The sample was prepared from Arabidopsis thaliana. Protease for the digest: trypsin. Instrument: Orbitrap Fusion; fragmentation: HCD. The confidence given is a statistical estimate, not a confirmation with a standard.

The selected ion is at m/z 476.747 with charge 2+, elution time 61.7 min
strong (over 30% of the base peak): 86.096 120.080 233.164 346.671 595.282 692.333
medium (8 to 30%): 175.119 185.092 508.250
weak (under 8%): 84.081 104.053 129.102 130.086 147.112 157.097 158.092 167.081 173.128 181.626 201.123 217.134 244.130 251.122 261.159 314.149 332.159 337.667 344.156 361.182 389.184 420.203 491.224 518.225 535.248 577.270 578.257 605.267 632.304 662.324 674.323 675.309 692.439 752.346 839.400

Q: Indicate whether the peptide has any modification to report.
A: None to report.

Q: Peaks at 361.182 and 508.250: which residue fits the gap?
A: gap=147.068; residue=phenylalanine (F); residue mass=147.068

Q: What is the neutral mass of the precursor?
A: 951.479 Da. Working: subtract the proton mass 1.00728 from the m/z, then multiply by 2.

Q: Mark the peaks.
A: 175.119 = y1 +R, 361.182 = y3 +GE, 508.250 = y4 +F, 595.282 = y5 +S, 692.333 = y6 +P, 346.671 = y6(2+), 839.400 = y7 +F, 420.203 = y7(2+), 261.159 = b2 +IF, 158.092 = y1-NH3, 344.156 = y3-NH3, 491.224 = y4-NH3, 577.270 = y5-H2O, 578.257 = y5-NH3, 674.323 = y6-H2O, 675.309 = y6-NH3, 337.667 = y6-H2O(2+), 233.164 = a2, 157.097 = internal PS-CO, 167.081 = internal PS-H2O, 185.092 = internal PS, 314.149 = internal FPS-H2O, 332.159 = internal FPS, 389.184 = internal PSFG, 518.225 = internal PSFGE, 86.096 = imm(L/I), 120.080 = imm(F)

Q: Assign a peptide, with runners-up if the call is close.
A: IFPSFGER [near certain, 99%]

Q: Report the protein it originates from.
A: Cysteine synthase 1 (OASA1, P47998), residues 294 to 301 (other genes whose proteins hold it: 2).

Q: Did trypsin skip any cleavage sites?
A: It has none.